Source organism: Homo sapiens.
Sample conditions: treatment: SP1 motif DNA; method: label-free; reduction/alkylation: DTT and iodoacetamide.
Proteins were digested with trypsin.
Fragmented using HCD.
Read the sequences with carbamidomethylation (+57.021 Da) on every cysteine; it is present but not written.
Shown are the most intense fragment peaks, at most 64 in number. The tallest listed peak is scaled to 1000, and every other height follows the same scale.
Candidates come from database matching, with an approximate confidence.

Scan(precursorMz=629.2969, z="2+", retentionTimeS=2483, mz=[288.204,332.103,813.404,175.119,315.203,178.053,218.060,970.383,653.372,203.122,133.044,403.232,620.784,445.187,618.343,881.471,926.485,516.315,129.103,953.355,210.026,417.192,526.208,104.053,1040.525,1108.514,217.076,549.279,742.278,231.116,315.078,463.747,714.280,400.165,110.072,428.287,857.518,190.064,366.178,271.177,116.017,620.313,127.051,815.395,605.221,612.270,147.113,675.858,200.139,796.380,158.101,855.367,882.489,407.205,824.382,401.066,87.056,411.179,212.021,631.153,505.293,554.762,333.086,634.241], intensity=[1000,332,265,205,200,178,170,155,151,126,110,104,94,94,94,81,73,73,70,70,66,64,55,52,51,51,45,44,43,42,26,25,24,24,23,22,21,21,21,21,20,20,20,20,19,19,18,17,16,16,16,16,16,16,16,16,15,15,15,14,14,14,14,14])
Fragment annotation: 175.119 y1 +R | 288.204 y2 +L | 403.232 y3 +D | 516.315 y4 +I | 653.372 y5 +H | 813.404 y6 +C | 407.205 y6^2 | 926.485 y7 +I | 463.747 y7^2 | 1040.525 y8 +N | 549.279 y9^2 +G | 218.060 b2 +CG | 332.103 b3 +N | 445.187 b4 +I | 605.221 b5 +C | 742.278 b6 +H | 855.367 b7 +I | 970.383 b8 +D | 271.177 y2-17 | 796.380 y6-17 | 315.078 b3-17 | 953.355 b8-17 | 133.044 a1 | 190.064 a2 | 417.192 a4 | 714.280 a6 | 620.784 p-17^2 | 366.178 int HID | 411.179 int ICH | 526.208 int CHID | 87.056 Imm-N | 110.072 Imm-H
Best match: CGNICHIDLR
Conf.: 99%
Close rivals: none found
Chemical formula: C50H84N18O16S2
Calculated mass: 1256.5754 Da
Share of listed intensity explained: 71%
Cleavages seen: 9 of 9
Order not fixed by the main ion series: none